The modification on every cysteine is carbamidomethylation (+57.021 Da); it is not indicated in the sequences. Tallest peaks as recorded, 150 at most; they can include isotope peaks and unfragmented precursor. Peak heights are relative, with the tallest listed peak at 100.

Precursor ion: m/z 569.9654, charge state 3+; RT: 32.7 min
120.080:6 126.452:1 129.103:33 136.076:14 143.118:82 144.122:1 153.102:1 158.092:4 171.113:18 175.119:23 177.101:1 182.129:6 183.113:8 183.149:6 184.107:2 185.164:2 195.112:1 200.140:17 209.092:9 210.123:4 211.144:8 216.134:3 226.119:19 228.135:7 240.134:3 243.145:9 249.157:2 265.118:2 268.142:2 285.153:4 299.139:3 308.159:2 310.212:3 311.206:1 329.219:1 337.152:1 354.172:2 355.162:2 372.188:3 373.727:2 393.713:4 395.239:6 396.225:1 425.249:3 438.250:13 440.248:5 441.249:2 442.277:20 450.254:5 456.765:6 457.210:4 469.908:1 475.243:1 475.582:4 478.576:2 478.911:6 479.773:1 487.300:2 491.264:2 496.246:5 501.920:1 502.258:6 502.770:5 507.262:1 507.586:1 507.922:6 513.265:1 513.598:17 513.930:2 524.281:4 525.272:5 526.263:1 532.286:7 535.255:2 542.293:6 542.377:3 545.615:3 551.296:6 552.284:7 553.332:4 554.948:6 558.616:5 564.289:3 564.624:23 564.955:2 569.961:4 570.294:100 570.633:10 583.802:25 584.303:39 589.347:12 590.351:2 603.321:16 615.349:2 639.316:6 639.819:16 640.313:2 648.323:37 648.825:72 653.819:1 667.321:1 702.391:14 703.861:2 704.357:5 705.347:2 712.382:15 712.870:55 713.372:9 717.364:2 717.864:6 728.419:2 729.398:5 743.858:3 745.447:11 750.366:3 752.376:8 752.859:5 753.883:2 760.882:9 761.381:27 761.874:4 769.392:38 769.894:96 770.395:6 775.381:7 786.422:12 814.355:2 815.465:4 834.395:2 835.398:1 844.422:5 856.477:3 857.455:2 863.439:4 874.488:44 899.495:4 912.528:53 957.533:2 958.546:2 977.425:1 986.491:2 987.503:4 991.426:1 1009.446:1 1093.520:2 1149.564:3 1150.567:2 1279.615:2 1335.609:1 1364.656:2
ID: GLNKEYEERFPGLR (confidence 99%)
Modified residues: none; Chemical formula: C76H118N22O23; Mass error: +0.2 ppm; Backbone bonds with an ion: 9 of 13; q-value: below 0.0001; Protein match: Oxo-4-hydroxy-4-carboxy-5-ureidoimidazoline decarboxylase domain-containing protein (SMACR_02049, A0A8S8ZSE6); Neutral mass: 1706.874 Da
Marked peaks:
y(1)+: 175.119
y(4)+: 442.277
y(5)+: 589.347
y(6)+: 745.447
y(7)+: 874.488
y(9)++: 583.802
y(10)++: 648.323
y(12)++: 769.392
y(12)+++: 513.265
b(2)+: 171.113
b(3)+: 285.153
b(5)+: 542.293
b(7)+: 834.395
y(1)-NH3+: 158.092
y(4)-NH3+: 425.249
y(6)-NH3+: 728.419
y(7)-H2O+: 856.477
y(7)-NH3+: 857.455
y(9)-NH3+: 1149.564
y(10)-H2O++: 639.316
y(11)-NH3++: 703.861
y(12)-NH3++: 760.882
b(2)-H2O+: 153.102
b(4)-H2O+: 395.239
b(4)-NH3+: 396.225
b(5)-H2O+: 524.281
b(5)-NH3+: 525.272
a(2)+: 143.118
parent-NH3+++: 564.289
parent+++: 569.961
int(NKE): 372.188
int(NKEY): 535.255
Imm-F: 120.080
Imm-Y: 136.076
a(2)+ isotope: 144.122
y(5)+ isotope: 590.351
b(7)+ isotope: 835.398
y(9)-NH3+ isotope: 1150.567

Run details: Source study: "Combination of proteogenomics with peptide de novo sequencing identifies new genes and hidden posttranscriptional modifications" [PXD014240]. The material is from Sordaria macrospora. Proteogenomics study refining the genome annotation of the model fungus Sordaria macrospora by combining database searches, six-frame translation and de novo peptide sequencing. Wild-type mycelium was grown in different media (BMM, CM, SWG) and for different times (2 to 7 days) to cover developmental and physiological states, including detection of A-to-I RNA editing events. Recorded for this sample: strain: R19027 (wild type); genotype: wild type; genome: PRJNA391581; material: mycelium; time: 7 days; medium: BMM liquid medium; method: trypsin digestion, pH 8. Digestion enzyme: trypsin.